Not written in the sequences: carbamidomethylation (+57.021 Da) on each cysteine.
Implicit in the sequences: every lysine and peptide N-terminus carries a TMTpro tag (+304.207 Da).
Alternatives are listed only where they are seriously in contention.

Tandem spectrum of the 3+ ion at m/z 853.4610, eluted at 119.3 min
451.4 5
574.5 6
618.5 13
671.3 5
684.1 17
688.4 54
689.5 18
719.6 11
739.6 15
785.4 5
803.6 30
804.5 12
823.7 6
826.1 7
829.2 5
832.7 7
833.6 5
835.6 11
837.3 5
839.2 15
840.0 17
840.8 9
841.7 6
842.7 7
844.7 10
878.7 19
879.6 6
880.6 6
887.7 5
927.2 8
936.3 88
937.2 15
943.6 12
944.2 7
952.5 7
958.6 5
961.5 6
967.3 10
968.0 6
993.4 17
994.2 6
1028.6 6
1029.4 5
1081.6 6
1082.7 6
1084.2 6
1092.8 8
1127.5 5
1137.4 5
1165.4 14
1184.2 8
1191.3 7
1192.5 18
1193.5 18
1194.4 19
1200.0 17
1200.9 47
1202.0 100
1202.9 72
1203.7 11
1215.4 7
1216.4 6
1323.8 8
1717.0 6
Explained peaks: [(574.5, "y5"), (618.5, "y8 2+"), (671.3, "y6-NH3"), (688.4, "y6"), (689.5, "y6 iso1"), (739.6, "y10 2+"), (785.4, "y7-H2O"), (803.6, "y7"), (804.5, "y7 iso1"), (878.7, "b10 2+"), (927.2, "b11-H2O 2+"), (936.3, "b11 2+"), (952.5, "b6"), (993.4, "b12 2+"), (1028.6, "b13 2+"), (1081.6, "b7"), (1092.8, "b14 2+"), (1192.5, "b16 2+"), (1323.8, "b9")]
Best hit: SGFNLEELEKN(deam)NAQSIR (probable)
Formula: C98[13C]14H182N26[15N]4O37; Share of listed intensity explained: 37%; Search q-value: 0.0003; Measured neutral mass: 2557.361 Da; Stretches of unproven order: S1-E6, L8-E9, S15-I16

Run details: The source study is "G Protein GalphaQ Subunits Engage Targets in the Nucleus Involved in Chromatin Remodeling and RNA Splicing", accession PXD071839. Species sampled: Homo sapiens. Sample details: strain: HEK293A; material: cells; extract: streptavidin pulldown of biotinylated proteins; multiplexed conditions: Galphaq(Q209L)-TurboID, Galphaq(wild type)-TurboID, TurboID-CaaX control. Cleavage enzyme: trypsin. Instrument: Orbitrap Fusion, CID. The fragment scans are low resolution (about ±0.5 m/z).